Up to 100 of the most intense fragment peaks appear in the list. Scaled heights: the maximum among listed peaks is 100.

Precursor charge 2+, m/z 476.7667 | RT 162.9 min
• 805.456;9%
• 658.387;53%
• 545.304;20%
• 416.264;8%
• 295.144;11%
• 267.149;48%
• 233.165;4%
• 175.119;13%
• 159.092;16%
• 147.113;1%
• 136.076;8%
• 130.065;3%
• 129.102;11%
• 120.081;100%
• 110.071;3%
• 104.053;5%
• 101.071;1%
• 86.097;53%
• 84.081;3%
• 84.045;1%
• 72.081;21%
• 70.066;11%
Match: FFLELQR
Chance of being right: 99%
Formula: C46H69N11O11 | Precursor error: +1.1 ppm | Cleavages seen: 5 of 6 | Taxon: Pseudomonas putida
Fragment assignments: {"immonium F": 120.081, "y5": 658.387, "immonium L/I": 86.097, "a2": 267.149, "y4": 545.304, "y1": 175.119, "b2": 295.144, "y6": 805.456, "y3": 416.264, "immonium Q": 101.071, "immonium E-18": 84.045}

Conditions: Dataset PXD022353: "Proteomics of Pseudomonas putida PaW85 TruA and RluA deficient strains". The specimen is from Pseudomonas putida KT2440. Conditions of this sample: strain: PaW85 (KT2440 isogenic); material: whole cells; genotype: truA deletion; medium: M9 glucose + casamino acids; time: mid-log phase. enzyme=trypsin. MS/MS acquired on LTQ Orbitrap XL.